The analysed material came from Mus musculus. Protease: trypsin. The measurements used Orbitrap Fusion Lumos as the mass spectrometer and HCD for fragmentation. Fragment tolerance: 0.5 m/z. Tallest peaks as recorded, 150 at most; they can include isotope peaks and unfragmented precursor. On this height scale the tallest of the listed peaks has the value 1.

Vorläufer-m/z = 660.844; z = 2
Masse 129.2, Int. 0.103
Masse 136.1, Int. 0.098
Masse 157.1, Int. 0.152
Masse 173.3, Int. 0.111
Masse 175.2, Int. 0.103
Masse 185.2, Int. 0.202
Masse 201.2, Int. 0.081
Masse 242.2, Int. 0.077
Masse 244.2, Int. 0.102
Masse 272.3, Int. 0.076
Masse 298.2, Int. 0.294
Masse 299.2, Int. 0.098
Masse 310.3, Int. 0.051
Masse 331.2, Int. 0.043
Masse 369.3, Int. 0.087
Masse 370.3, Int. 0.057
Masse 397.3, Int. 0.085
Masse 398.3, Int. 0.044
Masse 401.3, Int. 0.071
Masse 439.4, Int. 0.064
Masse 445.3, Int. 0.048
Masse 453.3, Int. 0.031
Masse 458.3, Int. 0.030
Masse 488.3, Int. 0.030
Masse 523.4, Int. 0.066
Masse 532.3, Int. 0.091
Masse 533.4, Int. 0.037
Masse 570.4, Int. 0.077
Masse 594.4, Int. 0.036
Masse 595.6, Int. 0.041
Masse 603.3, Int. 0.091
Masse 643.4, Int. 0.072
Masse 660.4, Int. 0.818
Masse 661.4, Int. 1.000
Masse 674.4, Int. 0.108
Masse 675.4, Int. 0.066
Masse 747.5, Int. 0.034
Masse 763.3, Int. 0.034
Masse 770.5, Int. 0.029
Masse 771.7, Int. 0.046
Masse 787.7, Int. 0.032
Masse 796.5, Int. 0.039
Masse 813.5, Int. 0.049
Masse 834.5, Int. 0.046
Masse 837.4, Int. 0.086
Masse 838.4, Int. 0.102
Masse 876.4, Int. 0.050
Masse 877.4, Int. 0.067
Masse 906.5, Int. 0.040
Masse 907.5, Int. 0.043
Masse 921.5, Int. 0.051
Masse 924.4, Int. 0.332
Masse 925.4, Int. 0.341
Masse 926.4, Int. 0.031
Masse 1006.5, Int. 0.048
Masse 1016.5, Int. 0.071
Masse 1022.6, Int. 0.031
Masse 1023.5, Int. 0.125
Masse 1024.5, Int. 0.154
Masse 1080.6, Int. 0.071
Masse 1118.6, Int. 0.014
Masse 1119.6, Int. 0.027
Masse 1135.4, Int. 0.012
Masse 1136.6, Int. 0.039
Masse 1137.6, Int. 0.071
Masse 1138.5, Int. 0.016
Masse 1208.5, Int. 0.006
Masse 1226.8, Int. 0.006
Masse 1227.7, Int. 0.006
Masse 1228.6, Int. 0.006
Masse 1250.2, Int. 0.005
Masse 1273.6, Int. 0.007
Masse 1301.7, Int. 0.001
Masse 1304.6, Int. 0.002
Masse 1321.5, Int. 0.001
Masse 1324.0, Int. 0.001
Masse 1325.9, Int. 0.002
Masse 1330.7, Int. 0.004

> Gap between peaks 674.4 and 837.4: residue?
The gap amounts to 163.0; the matching residue is tyrosine (Y) at residue mass 163.1.

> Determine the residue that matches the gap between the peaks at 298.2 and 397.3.
Between the peaks lies a gap of 99.1, matching valine (V), for which the residue mass is 99.1.

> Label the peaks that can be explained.
244.2 is y2; 331.2 is y3; 445.3 is y5; 532.3 is y6; 603.3 is y7; 674.4 is y8; 837.4 is y9; 924.4 is y10; 1023.5 is y11; 1136.6 is y12; 185.2 is b2; 298.2 is b3; 397.3 is b4; 876.4 is b9; 129.2 is y1-H2O; 906.5 is y10-H2O; 1006.5 is y11-NH3; 1118.6 is y12-H2O; 1119.6 is y12-NH3; 157.1 is a2; 369.3 is a4; 136.1 is imm(Y); 533.4 is y6 isotope

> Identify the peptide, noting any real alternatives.
SPLVSYAASGGSPK - almost certain, 99%

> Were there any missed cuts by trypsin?
No site was missed.

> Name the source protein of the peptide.
Rho guanine nucleotide exchange factor 26 (Arhgef26, D3YYY8), residues 112 to 125.

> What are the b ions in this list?
b2, b3, b4 and b9.